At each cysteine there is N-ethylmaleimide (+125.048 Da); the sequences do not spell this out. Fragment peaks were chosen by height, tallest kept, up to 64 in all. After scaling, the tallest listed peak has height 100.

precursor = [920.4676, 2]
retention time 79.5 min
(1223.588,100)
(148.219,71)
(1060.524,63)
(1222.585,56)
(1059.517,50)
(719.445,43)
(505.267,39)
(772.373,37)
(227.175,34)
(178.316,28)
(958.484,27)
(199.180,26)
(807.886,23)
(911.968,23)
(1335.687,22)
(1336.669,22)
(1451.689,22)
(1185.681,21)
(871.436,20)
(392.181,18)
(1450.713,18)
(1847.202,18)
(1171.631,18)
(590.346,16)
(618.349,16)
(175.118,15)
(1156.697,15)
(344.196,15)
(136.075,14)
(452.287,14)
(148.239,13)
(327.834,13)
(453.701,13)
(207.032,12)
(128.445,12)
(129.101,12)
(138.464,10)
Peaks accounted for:
- immonium Y, 136.075
- y1, 175.118
- a2, 199.180
- b2, 227.175
- LYD internal, 392.181
- b4, 505.267
- b5, 618.349
- y6, 772.373
- y7, 871.436
- prec-17^2+, 911.968
- y8, 958.484
- y9, 1059.517
- y9 M+1, 1060.524
- y10, 1222.585
- y11, 1335.687
- y12, 1450.713
Proposed peptide: LLYDIYTSVSEMHLR
Certainty: very high
Could also be: none
Molecular formula: C83H130N20O25S; Explained intensity: 48%; Observed mass: 1838.921 Da; Residues whose order the peaks leave open: S10-L14

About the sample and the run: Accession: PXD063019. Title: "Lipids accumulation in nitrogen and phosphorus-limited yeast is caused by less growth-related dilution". Organisms in this study: Yarrowia lipolytica and Rhodotorula toruloides. Sample conditions: strain: IFO0880; material: cells; method: label-free data-dependent acquisition, Orbitrap Fusion Lumos. The protease used was trypsin. Note that fragmentation was by HCD.